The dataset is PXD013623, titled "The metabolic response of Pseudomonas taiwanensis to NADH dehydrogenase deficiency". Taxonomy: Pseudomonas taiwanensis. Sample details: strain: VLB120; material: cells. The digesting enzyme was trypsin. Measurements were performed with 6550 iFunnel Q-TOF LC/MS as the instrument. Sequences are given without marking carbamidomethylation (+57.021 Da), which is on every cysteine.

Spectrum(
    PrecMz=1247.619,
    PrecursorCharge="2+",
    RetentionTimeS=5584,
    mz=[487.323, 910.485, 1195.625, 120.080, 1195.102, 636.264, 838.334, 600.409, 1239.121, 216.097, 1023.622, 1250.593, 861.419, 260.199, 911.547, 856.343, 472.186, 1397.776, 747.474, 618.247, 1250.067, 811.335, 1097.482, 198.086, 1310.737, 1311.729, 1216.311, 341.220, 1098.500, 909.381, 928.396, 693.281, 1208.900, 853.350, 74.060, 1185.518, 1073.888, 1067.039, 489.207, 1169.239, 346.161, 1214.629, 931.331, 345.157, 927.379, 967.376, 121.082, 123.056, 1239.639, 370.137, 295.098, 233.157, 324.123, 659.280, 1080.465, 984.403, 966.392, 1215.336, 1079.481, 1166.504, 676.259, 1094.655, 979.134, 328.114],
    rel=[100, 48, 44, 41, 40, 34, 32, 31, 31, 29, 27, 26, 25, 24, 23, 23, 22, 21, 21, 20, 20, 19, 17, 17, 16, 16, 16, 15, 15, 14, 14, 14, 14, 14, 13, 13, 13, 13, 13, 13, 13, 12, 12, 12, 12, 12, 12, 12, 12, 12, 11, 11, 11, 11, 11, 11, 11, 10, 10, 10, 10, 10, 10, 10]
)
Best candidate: NTFSGEGYAGLSDTALYFIGGIIK
Confidence: confident
Other contenders: none found
Modifications: none | Elemental formula: C115H172N26O36 | Calculated monoisotopic mass: 2493.2428 Da | Backbone bonds with an ion: 14 of 23 | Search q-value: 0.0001 | Protein match: Glutamine synthetase (glnA, A0ABR6V297) | Species: Pseudomonas taiwanensis | Neutral mass: 2493.223 Da
Matched peaks: immonium T = 74.060, immonium F = 120.080, b2-H2O = 198.086, b2 = 216.097, y2 = 260.199, int(IGGI) = 341.220, b3-H2O = 345.157, y5 = 487.323, b5-H2O = 489.207, y6 = 600.409, b6-H2O = 618.247, b6 = 636.264, b7-NH3 = 676.259, b7 = 693.281, y7 = 747.474, b8-H2O = 838.334, b8 = 856.343, b9-H2O = 909.381, b9 = 927.379, b10-H2O = 966.392, b10-NH3 = 967.376, b10 = 984.403, y9 = 1023.622, b11-H2O = 1079.481, b11-NH3 = 1080.465, y10 = 1094.655, b11 = 1097.482, b12-H2O = 1166.504, parent-NH3²⁺ = 1239.121, y12 = 1310.737, y12 13C = 1311.729, y13 = 1397.776